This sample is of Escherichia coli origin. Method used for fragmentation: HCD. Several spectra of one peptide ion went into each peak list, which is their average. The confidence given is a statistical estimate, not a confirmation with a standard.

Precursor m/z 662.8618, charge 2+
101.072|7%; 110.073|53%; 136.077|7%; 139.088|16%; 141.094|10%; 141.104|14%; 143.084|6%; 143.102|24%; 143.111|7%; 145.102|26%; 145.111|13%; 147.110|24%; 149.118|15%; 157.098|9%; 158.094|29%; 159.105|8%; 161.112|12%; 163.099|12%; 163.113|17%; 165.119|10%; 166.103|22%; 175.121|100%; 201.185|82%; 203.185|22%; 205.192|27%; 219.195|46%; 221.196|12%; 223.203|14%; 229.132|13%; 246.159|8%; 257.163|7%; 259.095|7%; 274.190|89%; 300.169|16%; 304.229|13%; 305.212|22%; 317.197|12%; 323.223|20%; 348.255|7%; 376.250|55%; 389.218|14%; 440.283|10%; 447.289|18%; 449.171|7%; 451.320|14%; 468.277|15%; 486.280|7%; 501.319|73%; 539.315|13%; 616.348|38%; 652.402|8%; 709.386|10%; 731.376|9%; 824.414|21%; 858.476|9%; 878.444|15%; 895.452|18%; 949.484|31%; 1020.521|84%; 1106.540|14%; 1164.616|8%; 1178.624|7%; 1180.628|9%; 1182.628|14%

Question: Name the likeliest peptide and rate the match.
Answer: (itraq8)-AAFDDAIAAR, 99%

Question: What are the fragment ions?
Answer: y1-NH3 158.094; y1 175.121; y2-NH3 229.132; y2 246.159; y3-NH3 300.169; intact tag 305.212; y3 317.197; a1 348.255; b1 376.250; b2 447.289; internal AFDD 449.171; y5 501.319; y6 616.348; b4 709.386; y7 731.376; b5 824.414; y8 878.444; b6 895.452; y9 949.484

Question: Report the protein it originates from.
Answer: Modulator of FtsH protease HflK (hflK, P0ABC7), residues 249 to 258.

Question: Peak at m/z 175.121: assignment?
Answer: The peak at m/z 175.121 is assigned to y1, which represents the last residue (R), charge 1+.

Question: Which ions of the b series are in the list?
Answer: b1, b2, b4, b5 and b6.